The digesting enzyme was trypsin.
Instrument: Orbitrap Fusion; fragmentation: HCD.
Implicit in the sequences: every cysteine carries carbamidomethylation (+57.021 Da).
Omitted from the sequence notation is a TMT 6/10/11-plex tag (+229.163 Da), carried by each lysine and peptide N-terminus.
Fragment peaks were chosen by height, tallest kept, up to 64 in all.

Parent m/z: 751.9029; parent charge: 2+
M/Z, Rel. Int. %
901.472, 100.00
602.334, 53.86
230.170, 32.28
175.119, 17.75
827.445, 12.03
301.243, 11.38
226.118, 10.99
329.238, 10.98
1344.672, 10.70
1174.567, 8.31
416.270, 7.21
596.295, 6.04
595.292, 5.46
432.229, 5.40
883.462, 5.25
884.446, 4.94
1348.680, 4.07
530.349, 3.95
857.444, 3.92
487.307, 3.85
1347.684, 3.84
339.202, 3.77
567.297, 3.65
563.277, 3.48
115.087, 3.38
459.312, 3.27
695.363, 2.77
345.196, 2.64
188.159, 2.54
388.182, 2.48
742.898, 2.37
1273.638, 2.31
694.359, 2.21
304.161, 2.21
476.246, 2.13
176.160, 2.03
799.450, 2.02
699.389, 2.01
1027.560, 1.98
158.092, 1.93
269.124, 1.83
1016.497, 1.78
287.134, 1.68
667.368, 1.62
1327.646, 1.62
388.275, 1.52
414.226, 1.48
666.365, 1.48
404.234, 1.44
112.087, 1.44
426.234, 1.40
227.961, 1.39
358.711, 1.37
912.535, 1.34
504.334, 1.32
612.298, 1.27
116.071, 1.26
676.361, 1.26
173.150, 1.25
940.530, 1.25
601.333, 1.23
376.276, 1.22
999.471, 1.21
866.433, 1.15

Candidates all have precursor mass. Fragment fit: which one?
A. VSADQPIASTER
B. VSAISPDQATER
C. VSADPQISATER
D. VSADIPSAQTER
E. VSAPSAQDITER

Which one? C, VSADPQISATER.

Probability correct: 99%
Annotation: 901.472 -> y8, 602.334 -> b4, 230.170 -> cleaved tag, 175.119 -> y1, 827.445 -> b6, 301.243 -> a1, 226.118 -> int PQ, 329.238 -> b1, 1174.567 -> y11, 416.270 -> b2, 883.462 -> y8-H2O, 884.446 -> y8-NH3, 487.307 -> b3, 339.202 -> int PQI, 563.277 -> y5, 459.312 -> a3, 388.182 -> y3-NH3, 742.898 -> p-H2O++, 304.161 -> y2, 476.246 -> y4, 799.450 -> a6, 699.389 -> b5, 1027.560 -> b8, 158.092 -> y1-NH3, 1016.497 -> y9, 287.134 -> y2-NH3, 388.275 -> a2, 112.087 -> immonium R-NH3, 426.234 -> int PQIS, 912.535 -> a7, 676.361 -> y6, 940.530 -> b7, 999.471 -> y9-NH3